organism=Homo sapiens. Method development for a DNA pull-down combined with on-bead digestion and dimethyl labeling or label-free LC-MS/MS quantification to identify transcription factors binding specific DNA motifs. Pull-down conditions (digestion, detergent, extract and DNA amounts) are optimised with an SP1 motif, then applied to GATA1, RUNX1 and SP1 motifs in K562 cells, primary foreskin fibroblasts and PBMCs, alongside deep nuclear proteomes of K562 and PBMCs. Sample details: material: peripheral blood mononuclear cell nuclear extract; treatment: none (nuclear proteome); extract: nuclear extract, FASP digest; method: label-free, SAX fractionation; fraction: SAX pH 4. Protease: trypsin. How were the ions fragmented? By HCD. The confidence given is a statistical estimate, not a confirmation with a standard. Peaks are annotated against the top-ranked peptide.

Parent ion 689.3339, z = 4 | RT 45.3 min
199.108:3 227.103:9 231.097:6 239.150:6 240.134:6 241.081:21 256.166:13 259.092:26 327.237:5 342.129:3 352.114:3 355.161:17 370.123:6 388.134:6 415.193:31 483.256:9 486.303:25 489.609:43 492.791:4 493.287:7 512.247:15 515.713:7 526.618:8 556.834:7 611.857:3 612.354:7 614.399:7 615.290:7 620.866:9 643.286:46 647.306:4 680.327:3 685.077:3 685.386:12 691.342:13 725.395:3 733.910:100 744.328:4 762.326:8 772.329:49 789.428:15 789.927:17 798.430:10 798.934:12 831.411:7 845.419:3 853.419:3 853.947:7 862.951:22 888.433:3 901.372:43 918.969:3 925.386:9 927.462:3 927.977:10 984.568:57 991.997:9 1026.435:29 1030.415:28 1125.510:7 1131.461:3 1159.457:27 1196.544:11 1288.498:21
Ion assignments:
486.303: y4
614.399: y5 +K
984.568: y8 +PC[Carbamidomethyl]L
492.791: y8^2+
556.834: y9^2+ +K
620.866: y10^2+ +Q
685.386: y11^2+ +E
733.910: y12^2+ +P
489.609: y12^3+
798.430: y13^2+ +E
862.951: y14^2+ +E
991.997: y16^2+ +EE
415.193: b3 +REE
512.247: b4 +P
643.286: b5 +M
772.329: b6 +E
901.372: b7 +E
1030.415: b8 +E
515.713: b8^2+
1159.457: b9 +E
1288.498: b10 +E
611.857: y10-H2O^2+
612.354: y10-NH3^2+
725.395: y12-NH3^2+
789.428: y13-H2O^2+
789.927: y13-NH3^2+
853.947: y14-H2O^2+
918.969: y15-NH3^2+
615.290: a5
1131.461: a9
685.077: prec-NH3^4+
199.108: internal PT
227.103: internal EP
231.097: internal EE-CO
241.081: internal EE-H2O
259.092: internal EE
355.161: internal PEQ
370.123: internal EEE-H2O
388.134: internal EEE
483.256: internal PEQK
798.934: y13^2+ iso1
Assignment: REEPMEEEEEPEQKPC[Carbamidomethyl]LKPTLR
P(correct): 0.99
Other possibilities: -
PTMs: carbamidomethylation on C16 | Chemical formula: C115H188N32O42S2 | Precursor mass error: +2.3 ppm | Intensity explained: 82% | Taxon: Homo sapiens